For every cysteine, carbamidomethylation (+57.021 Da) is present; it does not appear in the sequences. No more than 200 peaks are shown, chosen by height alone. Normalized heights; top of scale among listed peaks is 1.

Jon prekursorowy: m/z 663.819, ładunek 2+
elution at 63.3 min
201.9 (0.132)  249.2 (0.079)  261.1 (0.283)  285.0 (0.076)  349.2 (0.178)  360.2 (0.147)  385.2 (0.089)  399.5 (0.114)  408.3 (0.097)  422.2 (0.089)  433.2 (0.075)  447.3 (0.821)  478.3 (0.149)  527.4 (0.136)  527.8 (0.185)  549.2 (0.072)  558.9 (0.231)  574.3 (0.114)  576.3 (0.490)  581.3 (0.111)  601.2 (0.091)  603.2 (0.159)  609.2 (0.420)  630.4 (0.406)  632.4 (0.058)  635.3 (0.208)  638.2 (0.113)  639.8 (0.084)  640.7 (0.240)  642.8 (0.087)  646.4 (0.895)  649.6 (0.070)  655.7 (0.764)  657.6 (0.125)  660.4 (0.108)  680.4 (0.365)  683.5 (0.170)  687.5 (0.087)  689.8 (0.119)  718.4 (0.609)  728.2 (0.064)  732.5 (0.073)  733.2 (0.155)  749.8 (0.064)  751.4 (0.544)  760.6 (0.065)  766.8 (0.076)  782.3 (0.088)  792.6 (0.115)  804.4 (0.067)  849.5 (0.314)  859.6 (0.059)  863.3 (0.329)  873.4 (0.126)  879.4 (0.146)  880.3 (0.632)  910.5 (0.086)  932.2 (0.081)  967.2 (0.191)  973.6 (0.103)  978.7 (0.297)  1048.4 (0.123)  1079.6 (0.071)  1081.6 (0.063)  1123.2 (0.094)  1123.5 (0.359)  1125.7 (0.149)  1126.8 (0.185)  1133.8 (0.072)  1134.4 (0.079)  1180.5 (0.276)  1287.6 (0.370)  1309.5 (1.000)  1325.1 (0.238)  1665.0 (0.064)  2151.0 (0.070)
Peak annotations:
* 447.3 = y4
* 655.7 = p-NH3++
* 880.3 = b8
* 718.4 = y7
* 751.4 = b7
* 576.3 = y5
* 609.2 = b5
* 630.4 = y6-NH3
* 680.4 = b6
* 863.3 = b8-NH3
* 849.5 = y8
* 978.7 = y9
* 261.1 = y2
* 1180.5 = b11
* 967.2 = b9
* 349.2 = b3
* 733.2 = b7-H2O
* 478.3 = b4
* 1125.7 = y10
* 360.2 = y3
* 201.9 = b2
* 1048.4 = b10-H2O
* 581.3 = a5
Matches:
#1 NSFEMAAESVNK, probability 0.99
Mods: none
Chemical formula: C55H87N15O21S
Theoretical neutral mass: 1325.5922 Da
Backbone bonds with an ion: 10 of 11
Protein match: Leucine-binding domain-containing protein (dnm_022760, A0A975BJ24)
Residues: 51-62

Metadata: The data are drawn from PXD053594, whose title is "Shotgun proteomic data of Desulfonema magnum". Species: Desulfonema magnum str. Montpellier. Recorded for this sample: material: cells; medium: fumarate; extract: whole-cell lysate, in-solution tryptic digest (shotgun). Digestion enzyme: trypsin. Note that the instrument was Bruker Daltonics amaZon series. Fragment tolerance: 0.5 m/z.